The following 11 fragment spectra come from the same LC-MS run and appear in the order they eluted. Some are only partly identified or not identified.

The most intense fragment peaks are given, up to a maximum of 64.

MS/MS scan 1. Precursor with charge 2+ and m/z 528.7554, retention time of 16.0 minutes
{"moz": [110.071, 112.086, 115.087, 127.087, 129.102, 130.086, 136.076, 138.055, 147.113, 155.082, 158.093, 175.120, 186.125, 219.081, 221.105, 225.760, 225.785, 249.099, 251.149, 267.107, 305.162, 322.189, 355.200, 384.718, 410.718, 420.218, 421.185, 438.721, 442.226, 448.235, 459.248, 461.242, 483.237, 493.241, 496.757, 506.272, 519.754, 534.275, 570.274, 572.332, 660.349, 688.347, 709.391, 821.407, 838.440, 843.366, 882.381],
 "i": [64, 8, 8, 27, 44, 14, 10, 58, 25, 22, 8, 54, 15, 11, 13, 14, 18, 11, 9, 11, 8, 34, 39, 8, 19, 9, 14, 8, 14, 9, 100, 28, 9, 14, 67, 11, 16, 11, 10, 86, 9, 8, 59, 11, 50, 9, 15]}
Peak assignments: 175.120 is y1, 322.189 is y2, 459.248 is y3, 572.332 is y4, 709.391 is y5, 355.200 is y5²⁺, 838.440 is y6, 493.241 is y7²⁺, 219.081 is b2, 158.093 is y1-NH3, 305.162 is y2-NH3, 442.226 is y3-NH3, 821.407 is y6-NH3, 410.718 is y6-H2O²⁺, 461.242 is y7-CH4SO²⁺, 155.082 is b2-CH4SO, 421.185 is b4-CH4SO, 496.757 is precursor-CH4SO²⁺, 519.754 is precursor-H2O²⁺, 249.099 is internal EH-H2O, 251.149 is internal HL, 267.107 is internal EH, 110.071 is H immonium, 112.086 is R-NH3 immonium
Interpretation: AM[Oxidation]EHLHFR (secure)
Chemical formula: C46H69N15O12S

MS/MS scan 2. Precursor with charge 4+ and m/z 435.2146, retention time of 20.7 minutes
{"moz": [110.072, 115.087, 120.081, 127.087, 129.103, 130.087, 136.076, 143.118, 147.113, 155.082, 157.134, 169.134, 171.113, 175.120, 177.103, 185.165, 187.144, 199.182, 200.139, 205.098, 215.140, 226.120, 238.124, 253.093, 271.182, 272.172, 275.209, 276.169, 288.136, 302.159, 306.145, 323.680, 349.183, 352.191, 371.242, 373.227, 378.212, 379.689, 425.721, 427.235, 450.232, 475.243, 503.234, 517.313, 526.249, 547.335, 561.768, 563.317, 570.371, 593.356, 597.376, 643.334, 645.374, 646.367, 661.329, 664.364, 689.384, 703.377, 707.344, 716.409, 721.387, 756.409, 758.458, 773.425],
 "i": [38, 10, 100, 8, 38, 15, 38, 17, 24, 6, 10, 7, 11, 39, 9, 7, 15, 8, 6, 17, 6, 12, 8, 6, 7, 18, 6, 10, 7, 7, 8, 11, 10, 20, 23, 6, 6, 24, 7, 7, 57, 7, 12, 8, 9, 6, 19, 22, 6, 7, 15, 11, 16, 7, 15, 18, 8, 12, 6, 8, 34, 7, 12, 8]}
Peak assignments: 175.120 is y1, 526.249 is y9²⁺, 561.768 is y10²⁺, 253.093 is b2, 503.234 is b4, 475.243 is a4, 110.072 is H immonium, 136.076 is Y immonium
Interpretation: HDLHIAAYGEGNERR (probable)
Chemical formula: C73H112N26O24

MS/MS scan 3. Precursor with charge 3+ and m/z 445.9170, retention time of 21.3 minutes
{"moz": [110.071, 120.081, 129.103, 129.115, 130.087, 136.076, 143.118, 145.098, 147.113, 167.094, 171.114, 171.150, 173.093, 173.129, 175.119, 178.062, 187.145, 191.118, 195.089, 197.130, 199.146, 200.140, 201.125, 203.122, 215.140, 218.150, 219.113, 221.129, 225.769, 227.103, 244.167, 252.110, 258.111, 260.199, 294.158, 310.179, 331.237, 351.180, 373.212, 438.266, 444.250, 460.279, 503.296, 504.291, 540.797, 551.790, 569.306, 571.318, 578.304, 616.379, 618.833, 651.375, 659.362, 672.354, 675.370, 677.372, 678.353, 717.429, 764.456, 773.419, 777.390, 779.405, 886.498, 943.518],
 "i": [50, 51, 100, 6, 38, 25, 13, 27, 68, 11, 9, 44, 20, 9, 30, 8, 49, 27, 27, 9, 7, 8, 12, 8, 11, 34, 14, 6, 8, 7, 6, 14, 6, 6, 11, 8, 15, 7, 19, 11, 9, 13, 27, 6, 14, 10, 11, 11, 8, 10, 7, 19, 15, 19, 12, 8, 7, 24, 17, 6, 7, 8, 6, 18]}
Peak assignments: 147.113 is y1, 218.150 is y2, 331.237 is y3, 460.279 is y4, 659.362 is y6, 773.419 is y7, 886.498 is y8, 943.518 is y9, 540.797 is y10²⁺, 569.306 is y11²⁺, 618.833 is y12²⁺, 199.146 is b2, 677.372 is b7, 129.103 is y1-H2O, 130.087 is y1-NH3, 200.140 is y2-H2O, 201.125 is y2-NH3, 571.318 is y5-NH3, 171.150 is a2, 252.110 is internal GHG, 294.158 is internal VGH, 351.180 is internal VGHG, 110.071 is H immonium
Interpretation: VVGHGLNAQELAK (secure)
Chemical formula: C58H98N18O18

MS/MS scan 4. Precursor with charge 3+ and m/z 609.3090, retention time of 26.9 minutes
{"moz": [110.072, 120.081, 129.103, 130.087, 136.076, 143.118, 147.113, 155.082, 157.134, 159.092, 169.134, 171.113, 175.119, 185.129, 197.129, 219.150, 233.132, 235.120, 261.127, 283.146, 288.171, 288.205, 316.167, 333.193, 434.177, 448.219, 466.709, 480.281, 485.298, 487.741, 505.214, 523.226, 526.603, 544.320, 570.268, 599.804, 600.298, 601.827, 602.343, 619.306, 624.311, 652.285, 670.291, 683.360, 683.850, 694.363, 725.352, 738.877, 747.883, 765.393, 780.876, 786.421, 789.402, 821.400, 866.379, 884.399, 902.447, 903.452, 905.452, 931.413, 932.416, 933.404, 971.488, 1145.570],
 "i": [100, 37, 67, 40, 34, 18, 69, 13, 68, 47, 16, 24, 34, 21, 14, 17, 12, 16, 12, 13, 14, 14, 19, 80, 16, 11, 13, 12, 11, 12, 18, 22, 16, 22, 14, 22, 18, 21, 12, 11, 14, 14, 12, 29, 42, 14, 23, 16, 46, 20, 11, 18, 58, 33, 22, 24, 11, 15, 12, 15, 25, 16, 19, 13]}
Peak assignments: 175.119 is y1, 624.311 is y5, 1145.570 is y10, 261.127 is b2, 197.129 is b2-CH4SO, 233.132 is a2, 110.072 is H immonium, 136.076 is Y immonium
Interpretation: M[Oxidation]LSPHVLGVDHYNTAR (probable)
Chemical formula: C79H124N24O24S

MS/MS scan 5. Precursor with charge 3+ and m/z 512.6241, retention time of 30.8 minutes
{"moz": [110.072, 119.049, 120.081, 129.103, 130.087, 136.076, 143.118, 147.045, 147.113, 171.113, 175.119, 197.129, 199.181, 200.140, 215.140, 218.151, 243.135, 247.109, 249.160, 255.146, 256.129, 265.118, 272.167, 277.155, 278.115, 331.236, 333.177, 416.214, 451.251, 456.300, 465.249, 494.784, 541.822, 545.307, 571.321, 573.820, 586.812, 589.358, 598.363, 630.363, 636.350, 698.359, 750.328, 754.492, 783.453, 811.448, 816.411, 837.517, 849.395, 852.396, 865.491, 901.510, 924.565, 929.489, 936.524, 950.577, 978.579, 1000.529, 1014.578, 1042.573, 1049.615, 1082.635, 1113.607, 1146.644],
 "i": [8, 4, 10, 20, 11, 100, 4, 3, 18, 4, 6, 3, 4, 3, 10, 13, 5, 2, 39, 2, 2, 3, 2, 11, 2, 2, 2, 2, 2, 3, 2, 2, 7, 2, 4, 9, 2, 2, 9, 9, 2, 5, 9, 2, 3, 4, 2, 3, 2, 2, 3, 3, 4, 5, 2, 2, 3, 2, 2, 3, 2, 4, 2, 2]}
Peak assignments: 147.113 is y1, 218.151 is y2, 331.236 is y3, 754.492 is y7, 494.784 is y9²⁺, 545.307 is y10²⁺, 1146.644 is y11, 573.820 is y11²⁺, 630.363 is y12²⁺, 277.155 is b2, 129.103 is y1-H2O, 130.087 is y1-NH3, 200.140 is y2-H2O, 924.565 is y9-CH4SO, 1082.635 is y11-CH4SO, 541.822 is y11-CH4SO²⁺, 598.363 is y12-CH4SO²⁺, 1042.573 is b10-CH4SO, 249.160 is a2, 143.118 is internal LG-CO, 171.113 is internal LG, 197.129 is internal PV, 136.076 is Y immonium
Interpretation: YLLGTSM[Oxidation]ARPVIAK (secure)
Chemical formula: C69H118N18O19S

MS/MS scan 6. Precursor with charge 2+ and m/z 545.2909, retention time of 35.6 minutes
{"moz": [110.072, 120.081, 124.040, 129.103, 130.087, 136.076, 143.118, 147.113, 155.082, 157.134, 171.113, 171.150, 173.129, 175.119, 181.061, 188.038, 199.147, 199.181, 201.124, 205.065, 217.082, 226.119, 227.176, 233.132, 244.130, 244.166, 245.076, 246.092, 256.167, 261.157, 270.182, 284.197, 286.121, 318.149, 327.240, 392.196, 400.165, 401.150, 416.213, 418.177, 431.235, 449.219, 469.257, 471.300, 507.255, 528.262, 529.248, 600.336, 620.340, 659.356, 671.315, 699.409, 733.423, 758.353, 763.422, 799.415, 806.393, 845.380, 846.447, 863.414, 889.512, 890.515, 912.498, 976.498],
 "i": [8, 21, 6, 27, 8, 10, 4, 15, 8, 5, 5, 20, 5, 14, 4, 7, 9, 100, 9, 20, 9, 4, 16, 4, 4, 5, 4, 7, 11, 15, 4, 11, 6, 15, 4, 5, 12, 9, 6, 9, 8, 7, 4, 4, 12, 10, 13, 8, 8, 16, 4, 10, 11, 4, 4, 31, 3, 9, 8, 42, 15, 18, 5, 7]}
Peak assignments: 147.113 is y1, 261.157 is y2, 392.196 is y3, 449.219 is y4, 659.356 is y6, 806.393 is y7, 863.414 is y8, 976.498 is y9, 227.176 is b2, 284.197 is b3, 431.235 is b4, 129.103 is y1-H2O, 130.087 is y1-NH3, 244.130 is y2-NH3, 529.248 is y5-NH3, 799.415 is y8-CH4SO, 912.498 is y9-CH4SO, 199.181 is a2, 286.121 is internal PGM, 318.149 is internal IGM[Oxidation], 400.165 is internal PGMN
Interpretation: IIGM[Oxidation]IPGMNK (secure)
Chemical formula: C47H84N12O13S2
Probably mixed in: VVGVLLGTSSR, charge 2, m/z 544.33; its peaks: 175.119 is y1, 256.167 is b3, 507.255 is y5, 620.340 is y6, 733.423 is y7, 889.512 is y9

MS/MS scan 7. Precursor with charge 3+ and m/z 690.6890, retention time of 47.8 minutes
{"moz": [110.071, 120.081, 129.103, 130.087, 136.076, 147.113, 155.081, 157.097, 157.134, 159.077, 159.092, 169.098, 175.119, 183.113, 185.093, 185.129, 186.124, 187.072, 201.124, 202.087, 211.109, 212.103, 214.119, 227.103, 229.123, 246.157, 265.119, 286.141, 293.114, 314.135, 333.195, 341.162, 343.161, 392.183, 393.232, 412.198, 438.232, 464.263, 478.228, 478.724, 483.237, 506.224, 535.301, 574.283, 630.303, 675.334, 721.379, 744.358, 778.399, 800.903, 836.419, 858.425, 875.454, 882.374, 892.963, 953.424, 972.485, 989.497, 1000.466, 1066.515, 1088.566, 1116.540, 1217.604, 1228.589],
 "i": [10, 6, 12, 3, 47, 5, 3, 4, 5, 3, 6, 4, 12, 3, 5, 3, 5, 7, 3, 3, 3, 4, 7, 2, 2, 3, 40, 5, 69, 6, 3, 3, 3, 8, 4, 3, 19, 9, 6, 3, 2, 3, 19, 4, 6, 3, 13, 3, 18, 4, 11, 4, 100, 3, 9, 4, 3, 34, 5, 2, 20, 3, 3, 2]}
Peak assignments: 175.119 is y1, 630.303 is y10²⁺, 744.358 is y12²⁺, 800.903 is y13²⁺, 836.419 is y14²⁺, 892.963 is y15²⁺, 187.072 is b2, 286.141 is b3, 159.077 is a2
Interpretation: DAVIALIDQEREGEQIDR (probable)
Chemical formula: C86H144N26O33

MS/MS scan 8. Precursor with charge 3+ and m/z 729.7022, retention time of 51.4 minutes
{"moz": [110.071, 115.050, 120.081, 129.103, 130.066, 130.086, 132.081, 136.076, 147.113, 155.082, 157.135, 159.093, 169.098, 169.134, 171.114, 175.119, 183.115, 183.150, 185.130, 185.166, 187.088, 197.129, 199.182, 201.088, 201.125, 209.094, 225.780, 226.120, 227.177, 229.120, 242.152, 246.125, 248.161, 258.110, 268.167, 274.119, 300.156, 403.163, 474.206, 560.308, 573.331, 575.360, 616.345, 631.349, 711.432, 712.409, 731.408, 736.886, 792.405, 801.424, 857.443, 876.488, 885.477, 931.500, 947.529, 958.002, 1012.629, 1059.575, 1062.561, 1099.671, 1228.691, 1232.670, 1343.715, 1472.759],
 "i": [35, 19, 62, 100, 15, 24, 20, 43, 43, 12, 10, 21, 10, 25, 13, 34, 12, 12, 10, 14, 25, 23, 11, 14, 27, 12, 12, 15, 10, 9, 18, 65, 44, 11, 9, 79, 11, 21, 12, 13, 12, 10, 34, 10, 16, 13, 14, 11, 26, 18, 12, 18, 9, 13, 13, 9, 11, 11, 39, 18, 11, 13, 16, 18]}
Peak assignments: 147.113 is y1, 248.161 is y2, 573.331 is y5, 1012.629 is y9, 1228.691 is y11, 1343.715 is y12, 1472.759 is y13, 736.886 is y13²⁺, 857.443 is y15²⁺, 274.119 is b2, 403.163 is b3, 474.206 is b4, 129.103 is y1-H2O, 130.086 is y1-NH3, 712.409 is y6-NH3, 792.405 is y14-NH3²⁺, 246.125 is a2, 159.093 is W immonium
Interpretation: SWEALQEDESGLLRPIDTK (secure)
Chemical formula: C95H151N25O34

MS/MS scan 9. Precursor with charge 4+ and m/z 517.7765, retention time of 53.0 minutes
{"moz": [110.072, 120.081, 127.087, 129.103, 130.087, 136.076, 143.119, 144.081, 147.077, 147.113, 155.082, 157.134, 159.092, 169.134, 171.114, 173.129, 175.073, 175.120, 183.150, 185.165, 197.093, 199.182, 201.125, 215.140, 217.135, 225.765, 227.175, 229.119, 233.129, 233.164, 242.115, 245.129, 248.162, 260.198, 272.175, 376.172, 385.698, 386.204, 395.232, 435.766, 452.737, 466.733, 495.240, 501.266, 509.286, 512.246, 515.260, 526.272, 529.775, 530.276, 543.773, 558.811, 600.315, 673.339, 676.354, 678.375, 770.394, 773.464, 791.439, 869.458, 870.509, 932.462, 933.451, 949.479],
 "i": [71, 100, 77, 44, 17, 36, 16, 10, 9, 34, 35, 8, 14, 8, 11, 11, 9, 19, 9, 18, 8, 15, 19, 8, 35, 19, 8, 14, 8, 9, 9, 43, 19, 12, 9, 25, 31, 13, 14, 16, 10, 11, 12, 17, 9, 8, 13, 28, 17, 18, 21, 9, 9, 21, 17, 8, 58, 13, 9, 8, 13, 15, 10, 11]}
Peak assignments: 147.113 is y1, 248.162 is y2, 395.232 is y3, 526.272 is y4, 673.339 is y5, 770.394 is y6, 385.698 is y6²⁺, 869.458 is y7, 155.082 is b2, 242.115 is b3, 949.479 is b10, 543.773 is b11²⁺, 600.315 is b12²⁺, 129.103 is y1-H2O, 130.087 is y1-NH3, 127.087 is a2, 143.119 is internal LG-CO, 147.077 is internal SS-CO, 171.114 is internal LG, 175.073 is internal SS, 217.135 is internal PF-CO, 245.129 is internal PF, 376.172 is internal PFM, 110.072 is H immonium, 120.081 is F immonium
Interpretation: GPSSEALHLGHLVPFMFTK (probable)
Chemical formula: C96H146N24O25S

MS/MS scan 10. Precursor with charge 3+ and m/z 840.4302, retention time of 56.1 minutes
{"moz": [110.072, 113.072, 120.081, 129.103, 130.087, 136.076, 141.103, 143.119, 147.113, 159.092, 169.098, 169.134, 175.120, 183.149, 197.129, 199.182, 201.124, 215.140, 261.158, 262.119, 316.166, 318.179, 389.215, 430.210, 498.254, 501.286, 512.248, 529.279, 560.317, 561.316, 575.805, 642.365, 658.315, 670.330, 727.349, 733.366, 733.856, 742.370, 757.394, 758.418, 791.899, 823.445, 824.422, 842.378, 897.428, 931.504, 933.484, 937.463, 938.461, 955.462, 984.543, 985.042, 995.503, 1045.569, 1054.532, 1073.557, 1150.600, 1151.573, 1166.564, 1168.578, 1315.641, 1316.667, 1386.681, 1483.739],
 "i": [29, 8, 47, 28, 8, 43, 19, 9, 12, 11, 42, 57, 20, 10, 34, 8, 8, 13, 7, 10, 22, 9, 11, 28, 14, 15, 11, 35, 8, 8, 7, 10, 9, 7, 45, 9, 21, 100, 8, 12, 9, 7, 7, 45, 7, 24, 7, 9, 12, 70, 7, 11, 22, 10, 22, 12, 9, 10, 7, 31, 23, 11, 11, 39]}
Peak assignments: 175.120 is y1, 995.503 is y9, 498.254 is y9²⁺, 1150.600 is b10, 575.805 is b10²⁺, 931.504 is y9-CH4SO, 120.081 is F immonium
Interpretation: LANRPPIQMEFQVPM[Oxidation]FTASGLR (uncertain)

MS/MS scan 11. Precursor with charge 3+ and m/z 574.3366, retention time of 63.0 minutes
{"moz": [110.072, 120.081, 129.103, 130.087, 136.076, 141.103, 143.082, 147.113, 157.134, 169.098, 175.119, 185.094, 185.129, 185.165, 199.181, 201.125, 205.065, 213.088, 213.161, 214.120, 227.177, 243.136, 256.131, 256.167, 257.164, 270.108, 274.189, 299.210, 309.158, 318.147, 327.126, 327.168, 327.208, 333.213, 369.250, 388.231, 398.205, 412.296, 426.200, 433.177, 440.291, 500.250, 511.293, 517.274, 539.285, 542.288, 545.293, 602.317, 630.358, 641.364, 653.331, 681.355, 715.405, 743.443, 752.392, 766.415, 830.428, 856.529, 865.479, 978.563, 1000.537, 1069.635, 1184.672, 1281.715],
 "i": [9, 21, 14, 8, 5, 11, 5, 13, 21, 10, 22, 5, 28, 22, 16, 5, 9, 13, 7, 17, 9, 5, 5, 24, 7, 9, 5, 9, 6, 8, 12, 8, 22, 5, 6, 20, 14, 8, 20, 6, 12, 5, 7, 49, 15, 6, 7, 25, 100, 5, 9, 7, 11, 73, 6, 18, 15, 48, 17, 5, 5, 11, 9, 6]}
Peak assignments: 175.119 is y1, 274.189 is y2, 388.231 is y3, 517.274 is y4, 630.358 is y5, 743.443 is y6, 856.529 is y7, 1069.635 is y10, 1184.672 is y11, 1281.715 is y12, 641.364 is y12²⁺, 185.129 is b2, 256.167 is b3, 327.208 is b4, 440.291 is b5, 766.415 is b9, 865.479 is b10, 978.563 is b11, 257.164 is y2-NH3, 500.250 is y4-NH3, 157.134 is a2, 299.210 is a4, 412.296 is a5, 143.082 is internal AA, 185.094 is internal PD-CO, 185.165 is internal VL-CO, 199.181 is internal LL-CO, 213.088 is internal PD, 213.161 is internal VL, 214.120 is internal NV, 227.177 is internal LL, 243.136 is internal LE, 270.108 is internal PDG, 426.200 is internal PDGGV, 539.285 is internal PDGGVL
Interpretation: LAAALPDGGVLLLENVR (secure)
Chemical formula: C77H133N21O23

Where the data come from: Taxonomy: Triticum aestivum. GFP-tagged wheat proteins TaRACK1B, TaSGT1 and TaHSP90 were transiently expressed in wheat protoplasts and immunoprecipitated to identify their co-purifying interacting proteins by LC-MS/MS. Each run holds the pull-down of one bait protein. Recorded for this sample: material: protoplasts; genotype: transient expression of TaSGT1-GFP; treatment: bait TaSGT1-GFP; time: 16 h after transfection; extract: immunoprecipitation eluate. Protease: trypsin. Fragmentation method: HCD.